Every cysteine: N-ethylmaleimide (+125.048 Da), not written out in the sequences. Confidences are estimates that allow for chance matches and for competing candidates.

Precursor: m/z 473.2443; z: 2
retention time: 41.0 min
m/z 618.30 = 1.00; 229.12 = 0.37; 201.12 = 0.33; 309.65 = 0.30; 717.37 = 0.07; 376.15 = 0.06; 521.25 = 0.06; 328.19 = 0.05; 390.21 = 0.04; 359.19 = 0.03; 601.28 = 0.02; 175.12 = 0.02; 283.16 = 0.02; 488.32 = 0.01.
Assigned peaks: y1 at 175.12, a2 at 201.12, b2 at 229.12, y5²⁺ at 309.65, b3 at 328.19, y6²⁺ at 359.19, y3 at 390.21, y4 at 521.25, y5-NH3 at 601.28, y5 at 618.30, y6 at 717.37
Suggested sequence: DLVPMSQR (secure)
Mods: none; Monoisotopic mass: 944.4750 Da; Error: -1.0 ppm; Intensity explained: 96%; Bonds covered: 5 of 7; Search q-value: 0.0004; Neutral mass: 944.474 Da

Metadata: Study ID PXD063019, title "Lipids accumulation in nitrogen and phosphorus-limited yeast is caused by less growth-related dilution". Organisms in this study: Yarrowia lipolytica and Rhodotorula toruloides. Sample details: strain: IFO0880; material: cells; method: label-free data-dependent acquisition, Orbitrap Fusion Lumos. Proteins were subjected to digestion with trypsin. Fragmentation mode: HCD.